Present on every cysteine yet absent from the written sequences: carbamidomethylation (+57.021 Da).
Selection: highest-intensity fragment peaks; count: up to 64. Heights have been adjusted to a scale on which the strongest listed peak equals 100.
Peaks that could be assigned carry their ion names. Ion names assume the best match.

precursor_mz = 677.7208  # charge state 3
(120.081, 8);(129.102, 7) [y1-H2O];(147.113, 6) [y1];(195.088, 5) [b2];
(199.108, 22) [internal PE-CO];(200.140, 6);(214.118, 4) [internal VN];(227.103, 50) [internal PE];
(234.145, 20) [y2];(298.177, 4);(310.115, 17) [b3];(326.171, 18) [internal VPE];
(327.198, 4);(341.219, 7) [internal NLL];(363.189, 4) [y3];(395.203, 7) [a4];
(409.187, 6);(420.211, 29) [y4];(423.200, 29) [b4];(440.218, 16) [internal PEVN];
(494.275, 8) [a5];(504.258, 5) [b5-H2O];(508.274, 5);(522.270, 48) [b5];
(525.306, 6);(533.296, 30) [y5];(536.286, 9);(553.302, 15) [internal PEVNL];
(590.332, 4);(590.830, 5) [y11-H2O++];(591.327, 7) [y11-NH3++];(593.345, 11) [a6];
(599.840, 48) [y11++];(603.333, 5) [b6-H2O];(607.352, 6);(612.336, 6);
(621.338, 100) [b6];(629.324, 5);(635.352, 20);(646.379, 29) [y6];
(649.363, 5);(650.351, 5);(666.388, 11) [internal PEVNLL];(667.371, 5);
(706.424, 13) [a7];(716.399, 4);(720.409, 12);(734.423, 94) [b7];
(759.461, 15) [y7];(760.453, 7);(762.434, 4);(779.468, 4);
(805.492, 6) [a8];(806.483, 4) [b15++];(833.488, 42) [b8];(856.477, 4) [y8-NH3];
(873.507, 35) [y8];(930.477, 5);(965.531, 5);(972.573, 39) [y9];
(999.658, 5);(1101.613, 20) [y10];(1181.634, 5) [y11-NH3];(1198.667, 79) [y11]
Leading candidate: GHDIVVLVPEVNLLLGESK
How sure: 99%
Molecular formula: C92H155N23O28 | Monoisotopic mass: 2030.1412 Da | Precursor error: -0.3 ppm | Matched intensity: 86% | Cleavages seen: 17 of 18 | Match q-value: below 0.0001 | Source protein: UDP-glucuronosyltransferase (Ugt1a6b, K9J7B2) | Position in protein: 53-71 | Protein's organism: Mus musculus | Precursor neutral mass: 2030.141 Da

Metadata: Sample: Mus musculus. Sample conditions: material: liver; extract: carbamyl-lysine peptide immunoenrichment. Protease for the digest: trypsin. Run on Orbitrap Fusion Lumos, fragmented with HCD.